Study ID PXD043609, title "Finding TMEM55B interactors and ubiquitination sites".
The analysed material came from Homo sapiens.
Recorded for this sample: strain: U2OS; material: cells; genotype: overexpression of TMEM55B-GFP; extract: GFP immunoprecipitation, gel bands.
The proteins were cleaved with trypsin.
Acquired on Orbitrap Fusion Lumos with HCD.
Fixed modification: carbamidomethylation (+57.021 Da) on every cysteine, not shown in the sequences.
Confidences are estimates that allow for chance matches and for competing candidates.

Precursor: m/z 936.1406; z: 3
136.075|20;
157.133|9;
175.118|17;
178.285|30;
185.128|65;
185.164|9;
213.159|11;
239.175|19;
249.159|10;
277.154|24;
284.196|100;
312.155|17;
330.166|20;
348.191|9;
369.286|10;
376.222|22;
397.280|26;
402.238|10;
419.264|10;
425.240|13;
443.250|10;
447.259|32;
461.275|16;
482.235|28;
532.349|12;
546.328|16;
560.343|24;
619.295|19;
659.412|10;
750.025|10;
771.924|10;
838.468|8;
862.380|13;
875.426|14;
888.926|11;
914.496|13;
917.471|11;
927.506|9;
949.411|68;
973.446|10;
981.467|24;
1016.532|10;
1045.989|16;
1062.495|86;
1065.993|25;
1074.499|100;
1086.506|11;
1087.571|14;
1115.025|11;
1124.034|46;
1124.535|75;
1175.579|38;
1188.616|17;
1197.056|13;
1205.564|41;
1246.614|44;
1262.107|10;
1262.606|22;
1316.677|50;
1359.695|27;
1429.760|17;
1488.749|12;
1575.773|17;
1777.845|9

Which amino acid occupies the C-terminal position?
Arginine, R.

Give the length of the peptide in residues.
Length: 26 residues.

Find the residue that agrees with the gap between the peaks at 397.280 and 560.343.
The peaks are 163.063 apart, matching tyrosine (Y) with residue mass 163.063.

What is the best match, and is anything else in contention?
IAVLYVGEGQSNSELAILSNEHGSYR, firm

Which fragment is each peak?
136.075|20 imm(Y);
157.133|9 a2+;
175.118|17 y1+;
178.285|30 unassigned;
185.128|65 b2+;
185.164|9 VL-CO internal;
213.159|11 VL internal;
239.175|19 unassigned;
249.159|10 LY-CO internal;
277.154|24 LY internal;
284.196|100 b3+;
312.155|17 SEL-H2O internal;
330.166|20 SEL internal;
348.191|9 unassigned;
369.286|10 a4+;
376.222|22 VLY internal;
397.280|26 b4+;
402.238|10 unassigned;
419.264|10 unassigned;
425.240|13 unassigned;
443.250|10 unassigned;
447.259|32 AVLY internal;
461.275|16 unassigned;
482.235|28 y4+;
532.349|12 a5+;
546.328|16 unassigned;
560.343|24 b5+;
619.295|19 y5+;
659.412|10 b6+;
750.025|10 unassigned;
771.924|10 unassigned;
838.468|8 unassigned;
862.380|13 y7+;
875.426|14 unassigned;
888.926|11 y16++;
914.496|13 unassigned;
917.471|11 unassigned;
927.506|9 unassigned;
949.411|68 y8+;
973.446|10 unassigned;
981.467|24 y18++;
1016.532|10 unassigned;
1045.989|16 y19++;
1062.495|86 y9+;
1065.993|25 y20-NH3++;
1074.499|100 y20++;
1086.506|11 unassigned;
1087.571|14 unassigned;
1115.025|11 y21-H2O++;
1124.034|46 y21++;
1124.535|75 y21++ M+1;
1175.579|38 y10+;
1188.616|17 unassigned;
1197.056|13 y22-NH3++;
1205.564|41 y22++;
1246.614|44 y11+;
1262.107|10 y23++;
1262.606|22 y23++ M+1;
1316.677|50 unassigned;
1359.695|27 y12+;
1429.760|17 unassigned;
1488.749|12 y13+;
1575.773|17 y14+;
1777.845|9 unassigned

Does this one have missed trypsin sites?
No.

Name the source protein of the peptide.
Tuberin (TSC2, P49815), residues 1545 to 1570.

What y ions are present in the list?
y1, y4, y5, y7, y8, y9, y10, y11, y12, y13, y14, y16, y18, y19, y20, y21, y22 and y23.

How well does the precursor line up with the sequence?
The calculated value is m/z 936.1384, and the resulting error is +2.4 ppm.